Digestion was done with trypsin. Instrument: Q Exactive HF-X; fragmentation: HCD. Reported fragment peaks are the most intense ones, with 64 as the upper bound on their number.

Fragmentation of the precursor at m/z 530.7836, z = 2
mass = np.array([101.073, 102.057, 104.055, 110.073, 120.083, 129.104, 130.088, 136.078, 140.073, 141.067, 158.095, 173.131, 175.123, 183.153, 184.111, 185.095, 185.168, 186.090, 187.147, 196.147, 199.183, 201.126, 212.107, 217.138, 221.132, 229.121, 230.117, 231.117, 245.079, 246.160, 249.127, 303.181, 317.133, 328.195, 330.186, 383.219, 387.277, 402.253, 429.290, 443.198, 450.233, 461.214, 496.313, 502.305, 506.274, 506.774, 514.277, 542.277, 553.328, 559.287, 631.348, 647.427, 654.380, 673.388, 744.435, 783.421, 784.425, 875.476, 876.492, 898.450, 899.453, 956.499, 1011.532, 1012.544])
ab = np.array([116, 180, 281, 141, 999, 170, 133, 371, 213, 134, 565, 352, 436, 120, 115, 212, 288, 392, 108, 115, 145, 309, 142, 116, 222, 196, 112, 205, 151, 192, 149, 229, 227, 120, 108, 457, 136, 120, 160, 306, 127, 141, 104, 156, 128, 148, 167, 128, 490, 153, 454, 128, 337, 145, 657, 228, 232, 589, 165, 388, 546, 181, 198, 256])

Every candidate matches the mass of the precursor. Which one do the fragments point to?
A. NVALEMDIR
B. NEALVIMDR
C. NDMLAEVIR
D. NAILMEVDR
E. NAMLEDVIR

E
Matching the b and y ions to the spectrum gives 0 for A, 0 for B, 1 for C, 2 for D and 7 for E.

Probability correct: 0.99
Labelled peaks:
imm. E: 102.057
imm. M: 104.055
a2: 158.095
y1: 175.123
b2: 186.090
b3: 317.133
y3: 387.277
y4: 502.305
y5: 631.348
y6: 744.435
y7: 875.476